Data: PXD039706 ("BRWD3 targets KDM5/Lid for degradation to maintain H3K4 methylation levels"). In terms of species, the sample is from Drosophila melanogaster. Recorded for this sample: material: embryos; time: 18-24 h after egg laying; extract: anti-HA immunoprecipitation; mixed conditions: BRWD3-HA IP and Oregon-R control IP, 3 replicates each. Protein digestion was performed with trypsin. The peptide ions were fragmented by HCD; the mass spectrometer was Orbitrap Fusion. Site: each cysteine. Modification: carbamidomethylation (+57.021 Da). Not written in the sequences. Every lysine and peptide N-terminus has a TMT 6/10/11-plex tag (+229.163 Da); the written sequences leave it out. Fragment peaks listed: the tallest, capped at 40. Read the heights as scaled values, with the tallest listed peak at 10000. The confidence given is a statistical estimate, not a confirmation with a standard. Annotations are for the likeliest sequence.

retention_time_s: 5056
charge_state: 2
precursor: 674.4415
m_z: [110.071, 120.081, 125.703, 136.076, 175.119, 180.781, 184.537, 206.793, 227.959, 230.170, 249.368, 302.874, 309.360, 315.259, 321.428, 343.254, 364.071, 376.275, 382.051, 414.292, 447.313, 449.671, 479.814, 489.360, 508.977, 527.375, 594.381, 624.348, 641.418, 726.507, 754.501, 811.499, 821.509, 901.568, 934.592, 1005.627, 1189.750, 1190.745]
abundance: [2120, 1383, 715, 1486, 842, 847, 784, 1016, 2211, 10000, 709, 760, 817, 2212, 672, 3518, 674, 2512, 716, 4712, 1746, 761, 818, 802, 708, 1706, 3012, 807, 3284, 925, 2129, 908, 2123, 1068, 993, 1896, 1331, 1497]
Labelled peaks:
120.081 → Imm-F
230.170 → tag ion
315.259 → a1
343.254 → b1
376.275 → y1
414.292 → b2
447.313 → y2
527.375 → b3
594.381 → y3
641.418 → b4
726.507 → a5
754.501 → b5
821.509 → y5
901.568 → b6
934.592 → y6
1005.627 → y7
Sequences that fit: {"LALNIFAK": 0.99}
Mods: only the fixed ones
Formula: C59[13C]8H112N12[15N]2O14
Theoretical neutral mass: 1346.8692 Da
Error: -0.5 ppm
Bonds covered: 7 of 7
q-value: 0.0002
Protein: Ribosome quality control complex subunit NEMF homolog (Clbn, Q9VBX1)
Protein's organism: Drosophila melanogaster
Neutral mass: 1346.868 Da